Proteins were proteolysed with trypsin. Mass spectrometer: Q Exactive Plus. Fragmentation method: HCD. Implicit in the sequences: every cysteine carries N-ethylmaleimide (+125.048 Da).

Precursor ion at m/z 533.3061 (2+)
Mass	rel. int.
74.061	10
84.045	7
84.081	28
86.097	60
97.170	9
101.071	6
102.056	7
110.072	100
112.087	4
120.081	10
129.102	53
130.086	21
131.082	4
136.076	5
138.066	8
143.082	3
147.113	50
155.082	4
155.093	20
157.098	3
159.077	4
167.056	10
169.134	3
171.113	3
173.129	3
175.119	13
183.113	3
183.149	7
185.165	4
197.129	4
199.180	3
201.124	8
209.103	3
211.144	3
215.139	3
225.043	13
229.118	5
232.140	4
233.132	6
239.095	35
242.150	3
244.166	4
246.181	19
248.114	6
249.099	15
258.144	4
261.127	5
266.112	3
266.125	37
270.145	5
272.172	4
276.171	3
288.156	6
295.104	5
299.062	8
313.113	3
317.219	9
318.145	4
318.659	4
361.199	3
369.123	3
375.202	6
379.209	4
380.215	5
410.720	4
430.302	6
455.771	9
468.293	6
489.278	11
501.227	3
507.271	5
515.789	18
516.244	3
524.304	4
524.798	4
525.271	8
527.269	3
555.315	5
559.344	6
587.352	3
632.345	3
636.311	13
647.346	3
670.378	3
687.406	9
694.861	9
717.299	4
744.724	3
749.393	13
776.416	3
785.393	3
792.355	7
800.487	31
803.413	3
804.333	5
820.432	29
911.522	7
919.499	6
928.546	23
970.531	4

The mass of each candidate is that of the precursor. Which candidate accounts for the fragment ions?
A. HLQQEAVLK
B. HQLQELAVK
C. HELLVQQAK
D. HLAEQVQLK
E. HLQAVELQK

HQLQELAVK, choice B. The number of matched b and y ions is 10 for A, 18 for B, 3 for C, 4 for D and 5 for E.

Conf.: confident
Assignments:
mz,ion
147.113,y1
246.181,y2
317.219,y3
430.302,y4
559.344,y5
687.406,y6
800.487,y7
928.546,y8
266.125,b2
379.209,b3
507.271,b4
636.311,b5
318.659,b5²⁺
749.393,b6
375.202,b6²⁺
820.432,b7
410.720,b7²⁺
919.499,b8
129.102,y1-H2O
130.086,y1-NH3
670.378,y6-NH3
911.522,y8-NH3
455.771,y8-H2O²⁺
248.114,b2-H2O
249.099,b2-NH3
361.199,b3-H2O
803.413,b7-NH3
524.304,prec-H2O²⁺
524.798,prec-NH3²⁺
171.113,int(AV)
242.150,int(QL)
84.045,immonium E-H2O
84.081,immonium K-NH3
86.097,immonium L/I
101.071,immonium Q
102.056,immonium E
110.072,immonium H